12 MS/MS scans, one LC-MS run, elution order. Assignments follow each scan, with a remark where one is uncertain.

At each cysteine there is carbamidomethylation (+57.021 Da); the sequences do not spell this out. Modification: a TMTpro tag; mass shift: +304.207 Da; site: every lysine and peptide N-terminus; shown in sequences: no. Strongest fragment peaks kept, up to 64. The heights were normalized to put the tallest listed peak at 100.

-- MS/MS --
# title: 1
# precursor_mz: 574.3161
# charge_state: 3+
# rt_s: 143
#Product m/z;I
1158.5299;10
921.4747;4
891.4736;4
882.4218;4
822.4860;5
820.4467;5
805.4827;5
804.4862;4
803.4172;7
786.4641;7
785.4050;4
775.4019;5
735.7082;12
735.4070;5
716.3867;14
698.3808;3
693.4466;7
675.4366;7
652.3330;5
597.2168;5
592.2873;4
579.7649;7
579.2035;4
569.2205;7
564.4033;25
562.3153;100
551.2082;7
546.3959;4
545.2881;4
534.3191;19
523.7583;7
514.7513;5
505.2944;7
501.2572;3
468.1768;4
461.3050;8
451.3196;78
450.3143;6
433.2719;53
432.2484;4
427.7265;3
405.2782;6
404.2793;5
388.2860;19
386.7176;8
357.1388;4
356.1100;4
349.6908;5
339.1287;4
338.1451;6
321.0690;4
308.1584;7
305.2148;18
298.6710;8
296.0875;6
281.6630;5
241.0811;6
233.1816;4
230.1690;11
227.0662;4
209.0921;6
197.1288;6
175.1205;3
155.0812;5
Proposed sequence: no peptide assigned
Observed mass: 1719.926 Da

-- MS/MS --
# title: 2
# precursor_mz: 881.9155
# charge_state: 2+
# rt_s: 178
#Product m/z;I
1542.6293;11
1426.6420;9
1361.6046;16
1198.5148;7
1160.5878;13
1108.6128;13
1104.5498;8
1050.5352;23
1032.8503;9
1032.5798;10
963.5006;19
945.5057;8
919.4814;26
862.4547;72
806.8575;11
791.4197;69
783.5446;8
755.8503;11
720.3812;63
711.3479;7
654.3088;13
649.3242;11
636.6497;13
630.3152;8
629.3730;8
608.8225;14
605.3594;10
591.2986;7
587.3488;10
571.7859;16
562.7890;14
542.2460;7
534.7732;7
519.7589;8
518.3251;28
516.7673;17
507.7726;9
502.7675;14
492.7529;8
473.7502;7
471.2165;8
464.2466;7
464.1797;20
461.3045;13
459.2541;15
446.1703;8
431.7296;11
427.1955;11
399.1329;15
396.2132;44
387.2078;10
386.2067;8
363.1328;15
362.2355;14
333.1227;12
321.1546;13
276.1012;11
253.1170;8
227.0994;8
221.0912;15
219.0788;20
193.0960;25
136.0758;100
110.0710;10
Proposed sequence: GVGSN[Deamidated]AATSQM[Oxidation]AGGYA
Assignment confidence: 99%
Chemical formula: C66[13C]7H116N18[15N]2O28S
Error: +0.0 ppm
Bonds covered: 10 of 15
Taxon: Homo sapiens
Observed mass: 1761.816 Da
Residues the ladder does not order: Q10-G14, Y15-A16
Interpreted peaks: y2 = 253.1170, b1 = 362.2355, b2 = 461.3045, b3 = 518.3251, b4 = 605.3594, b5 = 720.3812, b6 = 791.4197, b7 = 862.4547, b8 = 963.5006, b9 = 1050.5352, b4-18 = 587.3488, b10-18 = 1160.5878, GY-28 internal = 193.0960, M[Oxidation]A internal = 219.0788, GY internal = 221.0912, QM[Oxidation] internal = 276.1012, M[Oxidation]AGG internal = 333.1227, SQM[Oxidation] internal = 363.1328, TSQM[Oxidation] internal = 464.1797, Y immonium = 136.0758

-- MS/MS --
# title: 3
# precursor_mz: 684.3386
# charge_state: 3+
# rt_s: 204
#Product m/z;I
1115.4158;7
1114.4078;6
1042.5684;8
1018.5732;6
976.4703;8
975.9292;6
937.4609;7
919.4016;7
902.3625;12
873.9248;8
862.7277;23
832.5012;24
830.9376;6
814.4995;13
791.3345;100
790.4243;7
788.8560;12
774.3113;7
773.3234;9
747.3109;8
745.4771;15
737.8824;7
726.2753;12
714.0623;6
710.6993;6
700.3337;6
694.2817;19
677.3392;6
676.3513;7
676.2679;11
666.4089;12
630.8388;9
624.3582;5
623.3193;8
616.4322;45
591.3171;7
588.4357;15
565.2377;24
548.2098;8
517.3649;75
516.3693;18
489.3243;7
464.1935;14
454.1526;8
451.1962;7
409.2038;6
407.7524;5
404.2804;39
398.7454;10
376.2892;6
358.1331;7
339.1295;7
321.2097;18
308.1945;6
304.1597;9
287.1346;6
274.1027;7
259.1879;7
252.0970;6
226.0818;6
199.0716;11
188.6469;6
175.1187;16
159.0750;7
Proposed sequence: VIVESADNQPETCER
Assignment confidence: 99%
Chemical formula: C78[13C]7H140N22[15N]2O32S
Error: -1.1 ppm
Bonds covered: 13 of 14
Taxon: Homo sapiens
Observed mass: 2049.994 Da
Cleavage: one end was not made by the enzyme
Residues the ladder does not order: A6-D7
Interpreted peaks: y1 = 175.1187, y2 = 304.1597, y3 = 464.1935, y4 = 565.2377, y5 = 694.2817, y6 = 791.3345, y7 = 919.4016, b1 = 404.2804, b2 = 517.3649, b3 = 616.4322, b4 = 745.4771, b5 = 832.5012, b7 = 1018.5732, y2-17 = 287.1346, y4-17 = 548.2098, y5-18 = 676.2679, y5-17^2+ = 339.1295, y6-18 = 773.3234, y6-17 = 774.3113, y7-17 = 902.3625, y7-18^2+ = 451.1962, b5-18 = 814.4995, a1 = 376.2892, a3 = 588.4357, SA internal = 159.0750, SAD internal = 274.1027, DNQ internal = 358.1331

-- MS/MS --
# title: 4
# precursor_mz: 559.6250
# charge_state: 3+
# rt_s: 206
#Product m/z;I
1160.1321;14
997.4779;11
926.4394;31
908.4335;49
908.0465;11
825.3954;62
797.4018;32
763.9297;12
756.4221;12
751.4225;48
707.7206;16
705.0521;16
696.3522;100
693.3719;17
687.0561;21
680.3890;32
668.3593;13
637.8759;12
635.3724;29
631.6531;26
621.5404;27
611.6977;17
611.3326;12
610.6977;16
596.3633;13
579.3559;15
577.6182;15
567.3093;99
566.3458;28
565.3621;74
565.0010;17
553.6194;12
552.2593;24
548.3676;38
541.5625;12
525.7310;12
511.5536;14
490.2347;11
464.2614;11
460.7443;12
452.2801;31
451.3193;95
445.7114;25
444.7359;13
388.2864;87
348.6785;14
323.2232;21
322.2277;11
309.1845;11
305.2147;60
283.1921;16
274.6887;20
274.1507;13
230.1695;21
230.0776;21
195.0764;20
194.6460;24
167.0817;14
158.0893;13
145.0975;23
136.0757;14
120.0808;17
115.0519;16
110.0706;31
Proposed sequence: FDEETAN[Deamidated]NK
Assignment confidence: 60%
Not ruled out: FDEETANN[Deamidated]K (40%)
Taxon: Homo sapiens
Observed mass: 1675.853 Da
Interpreted peaks under the best match: y1 = 451.3193, y2 = 565.3621, y3 = 680.3890, y4 = 751.4225, b1 = 452.2801, b2 = 567.3093, b3 = 696.3522, b4 = 825.3954, b5 = 926.4394, b6 = 997.4779, b5-18 = 908.4335, a3 = 668.3593, a4 = 797.4018, precursor-18^3+ = 553.6194, N[Deamidated]N internal = 230.0776, F immonium = 120.0808, cleaved tag = 305.2147

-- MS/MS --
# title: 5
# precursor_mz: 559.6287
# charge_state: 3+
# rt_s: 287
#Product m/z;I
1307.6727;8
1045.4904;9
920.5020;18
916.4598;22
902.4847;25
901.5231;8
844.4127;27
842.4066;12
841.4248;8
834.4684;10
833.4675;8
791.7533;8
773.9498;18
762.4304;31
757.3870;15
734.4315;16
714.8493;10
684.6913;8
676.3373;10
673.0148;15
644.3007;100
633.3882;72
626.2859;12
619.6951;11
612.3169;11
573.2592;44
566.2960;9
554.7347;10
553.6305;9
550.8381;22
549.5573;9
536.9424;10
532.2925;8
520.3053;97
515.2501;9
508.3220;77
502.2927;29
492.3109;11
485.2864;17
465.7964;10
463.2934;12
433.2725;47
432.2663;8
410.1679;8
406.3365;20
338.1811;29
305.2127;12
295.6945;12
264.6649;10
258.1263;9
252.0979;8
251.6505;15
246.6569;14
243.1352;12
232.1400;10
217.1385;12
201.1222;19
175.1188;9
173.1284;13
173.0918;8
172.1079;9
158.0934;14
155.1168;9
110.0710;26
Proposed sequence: QSLEASLAET[Dehydrated]EGR
Assignment confidence: 50%
Not ruled out: QSLEASLAE[Dehydrated]TEGR (20%); QSLEASLAETE[Dehydrated]GR (20%)
Taxon: Homo sapiens
Observed mass: 1675.864 Da
Interpreted peaks under the best match: y1 = 175.1188, y2 = 232.1400, y5 = 573.2592, y6 = 644.3007, y7 = 757.3870, y8 = 844.4127, b1 = 433.2725, b2 = 520.3053, b3 = 633.3882, b4 = 762.4304, b5 = 833.4675, b6 = 920.5020, y1-17 = 158.0934, y6-18 = 626.2859, b2-18 = 502.2927, b6-18 = 902.4847, a2 = 492.3109, a4 = 734.4315, precursor-18^3+ = 553.6305, SL-28 internal = 173.1284, SL internal = 201.1222, LE internal = 243.1352, cleaved tag = 305.2127

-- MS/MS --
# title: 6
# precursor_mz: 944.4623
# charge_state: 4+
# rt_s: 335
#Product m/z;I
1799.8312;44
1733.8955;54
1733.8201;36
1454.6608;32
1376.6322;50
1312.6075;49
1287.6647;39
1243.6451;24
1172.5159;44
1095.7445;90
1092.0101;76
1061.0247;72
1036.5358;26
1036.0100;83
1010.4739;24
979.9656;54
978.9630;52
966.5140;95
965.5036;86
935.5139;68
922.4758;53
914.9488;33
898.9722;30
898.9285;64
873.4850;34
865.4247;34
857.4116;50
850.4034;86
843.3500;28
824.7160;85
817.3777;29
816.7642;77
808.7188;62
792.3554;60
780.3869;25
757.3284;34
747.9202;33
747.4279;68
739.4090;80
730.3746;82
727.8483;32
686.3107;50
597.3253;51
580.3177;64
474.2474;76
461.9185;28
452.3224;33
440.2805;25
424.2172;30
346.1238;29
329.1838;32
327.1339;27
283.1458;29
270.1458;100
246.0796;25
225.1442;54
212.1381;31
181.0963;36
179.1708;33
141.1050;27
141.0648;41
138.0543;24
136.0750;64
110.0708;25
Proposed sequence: EYLYGGGRDEEPSGAAPEGGATPTAAPETPAPPTR picked at isotope +1
Assignment confidence: 60%
Observed mass: 3773.820 Da (M+1 peak)
Interpreted peaks: y7 = 739.4090, y9 = 965.5036, y10 = 1036.5358, b2 = 597.3253, b16^2+ = 978.9630, b18^2+ = 1092.0101, y9-18^2+ = 474.2474, y13-18 = 1287.6647, y15-18^2+ = 730.3746, b14-18^2+ = 898.9285, ATP internal = 270.1458, Y immonium = 136.0750, y9 M+1 = 966.5140

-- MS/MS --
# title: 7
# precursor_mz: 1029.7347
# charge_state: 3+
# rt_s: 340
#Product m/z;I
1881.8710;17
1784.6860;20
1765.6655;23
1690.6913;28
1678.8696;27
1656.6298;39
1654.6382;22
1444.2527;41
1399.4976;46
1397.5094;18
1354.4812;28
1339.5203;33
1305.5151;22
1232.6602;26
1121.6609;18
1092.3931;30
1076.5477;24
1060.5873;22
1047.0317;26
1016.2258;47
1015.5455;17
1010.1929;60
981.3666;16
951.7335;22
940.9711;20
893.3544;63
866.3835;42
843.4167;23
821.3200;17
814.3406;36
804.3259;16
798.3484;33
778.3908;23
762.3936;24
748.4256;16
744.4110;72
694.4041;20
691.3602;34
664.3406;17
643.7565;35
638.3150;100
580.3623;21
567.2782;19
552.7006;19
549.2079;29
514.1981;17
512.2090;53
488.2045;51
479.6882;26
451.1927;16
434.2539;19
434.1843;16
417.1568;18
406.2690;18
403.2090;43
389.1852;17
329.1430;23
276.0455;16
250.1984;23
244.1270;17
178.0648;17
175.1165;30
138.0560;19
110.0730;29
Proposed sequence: M[Oxidation]DACCCSVGAAWGTEECEECPMR picked at isotope +1
Assignment confidence: 90%
Chemical formula: C114[13C]7H189N33[15N]2O45S7
Bonds covered: 9 of 22
Taxon: Homo sapiens
Observed mass: 3086.182 Da (M+1 peak)
Residues the ladder does not order: M1-D2, C5-A10, A11-W12, G13-E16, E18-C20, P21-M22
Interpreted peaks: y1 = 175.1165, y3 = 403.2090, y6 = 821.3200, y7 = 981.3666, y11 = 1397.5094, y13 = 1654.6382, b2 = 567.2782, b3 = 638.3150, b4 = 798.3484, y8-18 = 1092.3931, y15-17 = 1765.6655

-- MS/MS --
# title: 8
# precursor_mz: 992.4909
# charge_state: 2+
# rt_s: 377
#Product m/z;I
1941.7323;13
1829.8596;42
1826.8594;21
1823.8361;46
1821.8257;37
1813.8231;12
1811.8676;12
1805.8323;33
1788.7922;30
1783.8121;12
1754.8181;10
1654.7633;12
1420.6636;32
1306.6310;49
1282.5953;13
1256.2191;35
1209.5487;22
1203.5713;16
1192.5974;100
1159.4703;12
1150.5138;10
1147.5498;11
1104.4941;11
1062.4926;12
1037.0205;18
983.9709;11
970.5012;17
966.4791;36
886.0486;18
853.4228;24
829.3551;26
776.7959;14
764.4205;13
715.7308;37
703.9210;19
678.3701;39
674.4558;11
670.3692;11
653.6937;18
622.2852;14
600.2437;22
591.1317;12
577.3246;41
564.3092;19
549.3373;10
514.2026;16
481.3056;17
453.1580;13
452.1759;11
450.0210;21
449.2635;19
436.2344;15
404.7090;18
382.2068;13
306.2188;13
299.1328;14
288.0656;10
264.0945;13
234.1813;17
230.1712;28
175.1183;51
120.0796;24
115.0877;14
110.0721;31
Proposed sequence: GSQTPNEECLFLER
Assignment confidence: 99%
Chemical formula: C78[13C]7H135N21[15N]2O29S
Error: -1.0 ppm
Bonds covered: 8 of 13
Taxon: Homo sapiens
Observed mass: 1982.967 Da
Cleavage: one end was not made by the enzyme
Residues the ladder does not order: G1-S2, N6-E7, C9-L10, F11-E13
Interpreted peaks: y1 = 175.1183, y4 = 564.3092, y7 = 966.4791, y9 = 1209.5487, b2 = 449.2635, b3 = 577.3246, b4 = 678.3701, b8 = 1147.5498, b10 = 1420.6636, precursor-17^2+ = 983.9709, F immonium = 120.0796

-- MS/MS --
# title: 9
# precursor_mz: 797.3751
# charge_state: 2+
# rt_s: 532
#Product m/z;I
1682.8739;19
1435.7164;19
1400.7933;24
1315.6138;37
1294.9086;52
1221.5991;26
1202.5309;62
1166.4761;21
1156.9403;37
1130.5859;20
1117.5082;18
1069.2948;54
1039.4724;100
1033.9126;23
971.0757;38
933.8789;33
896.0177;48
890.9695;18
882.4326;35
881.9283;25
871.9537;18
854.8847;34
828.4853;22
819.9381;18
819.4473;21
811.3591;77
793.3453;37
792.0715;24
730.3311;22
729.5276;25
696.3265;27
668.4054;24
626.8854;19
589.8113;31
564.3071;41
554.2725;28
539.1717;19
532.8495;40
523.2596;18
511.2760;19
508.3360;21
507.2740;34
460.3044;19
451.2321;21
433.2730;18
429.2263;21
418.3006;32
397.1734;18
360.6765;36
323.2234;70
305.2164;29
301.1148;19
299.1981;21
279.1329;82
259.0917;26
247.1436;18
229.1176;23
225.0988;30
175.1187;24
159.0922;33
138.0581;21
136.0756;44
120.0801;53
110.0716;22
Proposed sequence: DGSCSVEYIPY
Assignment confidence: 98%
Chemical formula: C64[13C]7H105N13[15N]2O24S
Error: +0.2 ppm
Bonds covered: 4 of 10
Taxon: Homo sapiens
Observed mass: 1592.736 Da
Cleavage: one end was not made by the enzyme
Residues the ladder does not order: D1-S5, V6-E7, P10-Y11
Interpreted peaks: y2 = 279.1329, b5 = 811.3591, b7 = 1039.4724, b8 = 1202.5309, b9 = 1315.6138, b5-18 = 793.3453, Y immonium = 136.0756, cleaved tag = 305.2164

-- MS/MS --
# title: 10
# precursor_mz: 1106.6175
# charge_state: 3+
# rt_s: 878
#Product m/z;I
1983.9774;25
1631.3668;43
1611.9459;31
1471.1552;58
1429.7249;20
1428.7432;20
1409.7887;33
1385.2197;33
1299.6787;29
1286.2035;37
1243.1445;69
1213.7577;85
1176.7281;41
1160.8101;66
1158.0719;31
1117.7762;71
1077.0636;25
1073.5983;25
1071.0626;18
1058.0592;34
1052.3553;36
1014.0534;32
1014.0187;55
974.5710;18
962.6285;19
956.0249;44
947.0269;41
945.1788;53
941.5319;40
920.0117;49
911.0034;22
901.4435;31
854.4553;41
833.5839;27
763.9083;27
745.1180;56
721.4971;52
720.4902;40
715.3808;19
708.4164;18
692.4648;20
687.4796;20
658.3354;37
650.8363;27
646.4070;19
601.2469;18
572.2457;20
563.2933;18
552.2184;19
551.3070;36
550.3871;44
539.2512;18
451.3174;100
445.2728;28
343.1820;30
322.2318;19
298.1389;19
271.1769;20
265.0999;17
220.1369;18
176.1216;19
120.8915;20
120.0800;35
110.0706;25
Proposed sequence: GRPGFYFGELPLSLAACTNQLGIVK picked at isotope +1
Assignment confidence: 90%
Chemical formula: C140[13C]14H244N34[15N]4O40S
Bonds covered: 8 of 24
Taxon: Homo sapiens
Observed mass: 3316.831 Da (M+1 peak)
Residues the ladder does not order: G1-E9, P11-L14, A15-C17, T18-Q20, G22-I23
Interpreted peaks: y1 = 451.3174, y2 = 550.3871, y4 = 720.4902, y5 = 833.5839, y8 = 1176.7281, b9^2+ = 658.3354, b10 = 1428.7432, b14^2+ = 920.0117, b17^2+ = 1071.0626, b13-18^2+ = 854.4553, b14-18^2+ = 911.0034, b15-17^2+ = 947.0269, F immonium = 120.0800, y4 M+1 = 721.4971

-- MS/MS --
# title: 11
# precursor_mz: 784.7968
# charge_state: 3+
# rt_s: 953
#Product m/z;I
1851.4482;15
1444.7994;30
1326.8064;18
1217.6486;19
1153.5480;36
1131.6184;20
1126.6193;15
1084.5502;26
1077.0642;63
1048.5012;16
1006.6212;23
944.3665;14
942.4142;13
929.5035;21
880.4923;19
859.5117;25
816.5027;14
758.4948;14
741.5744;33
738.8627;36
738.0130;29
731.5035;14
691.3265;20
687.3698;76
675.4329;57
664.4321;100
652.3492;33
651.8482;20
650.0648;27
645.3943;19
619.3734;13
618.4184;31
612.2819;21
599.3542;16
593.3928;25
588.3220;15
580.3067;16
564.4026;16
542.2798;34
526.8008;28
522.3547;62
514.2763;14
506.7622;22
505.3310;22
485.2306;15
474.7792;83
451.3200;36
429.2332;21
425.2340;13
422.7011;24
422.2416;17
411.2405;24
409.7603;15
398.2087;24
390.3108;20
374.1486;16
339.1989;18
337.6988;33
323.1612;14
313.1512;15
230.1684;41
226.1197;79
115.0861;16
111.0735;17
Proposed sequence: SLLGWSDGGITALIAAAK
Assignment confidence: 90%
Chemical formula: C95[13C]14H180N22[15N]4O30
Error: -1.0 ppm
Bonds covered: 7 of 17
Taxon: Homo sapiens
Observed mass: 2351.369 Da
Cleavage: one end was not made by the enzyme
Residues the ladder does not order: S1-L2, W5-I14
Interpreted peaks: y1 = 451.3200, y2 = 522.3547, y3 = 593.3928, y4 = 664.4321, b2 = 505.3310, b3 = 618.4184, b4 = 675.4329

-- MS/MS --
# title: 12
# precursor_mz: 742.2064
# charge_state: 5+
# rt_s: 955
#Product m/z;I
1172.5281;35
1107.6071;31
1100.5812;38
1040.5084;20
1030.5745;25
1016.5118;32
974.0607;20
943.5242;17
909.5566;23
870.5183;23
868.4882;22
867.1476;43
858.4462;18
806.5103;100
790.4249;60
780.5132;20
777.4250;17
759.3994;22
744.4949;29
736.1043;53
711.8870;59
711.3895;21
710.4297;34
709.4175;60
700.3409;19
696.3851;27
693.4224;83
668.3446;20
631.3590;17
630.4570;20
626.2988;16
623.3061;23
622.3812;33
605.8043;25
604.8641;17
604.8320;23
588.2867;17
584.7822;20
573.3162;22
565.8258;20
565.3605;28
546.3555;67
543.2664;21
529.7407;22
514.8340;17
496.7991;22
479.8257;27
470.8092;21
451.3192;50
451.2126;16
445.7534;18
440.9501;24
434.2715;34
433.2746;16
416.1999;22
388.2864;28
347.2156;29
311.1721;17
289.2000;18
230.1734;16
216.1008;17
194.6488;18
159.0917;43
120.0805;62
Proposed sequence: QIFLWDVNTLTALTASNNTVTTSSLSGNK picked at isotope +2
Assignment confidence: 90%
Chemical formula: C151[13C]14H268N38[15N]4O53
Bonds covered: 9 of 28
Taxon: Homo sapiens
Observed mass: 3705.996 Da (M+2 peak)
Residues the ladder does not order: W5-D6, V7-L25
Interpreted peaks: y1 = 451.3192, y2 = 565.3605, y3 = 622.3812, y4 = 709.4175, b1 = 433.2746, b2 = 546.3555, b3 = 693.4224, b4 = 806.5103, b6 = 1107.6071, F immonium = 120.0805, W immonium = 159.0917

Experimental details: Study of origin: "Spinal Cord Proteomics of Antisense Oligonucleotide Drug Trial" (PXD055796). The sample originates from Homo sapiens. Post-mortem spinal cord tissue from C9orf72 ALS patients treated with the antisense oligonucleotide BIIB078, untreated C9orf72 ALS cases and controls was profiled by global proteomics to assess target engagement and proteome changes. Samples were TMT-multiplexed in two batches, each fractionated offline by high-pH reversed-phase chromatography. Recorded for this sample: run type: fraction series; material: spinal cord tissue; extract: high-pH reversed-phase peptide fraction; fraction: 43. Enzyme: trypsin. Mass spectrometer: Orbitrap Astral. Fragmentation method: HCD.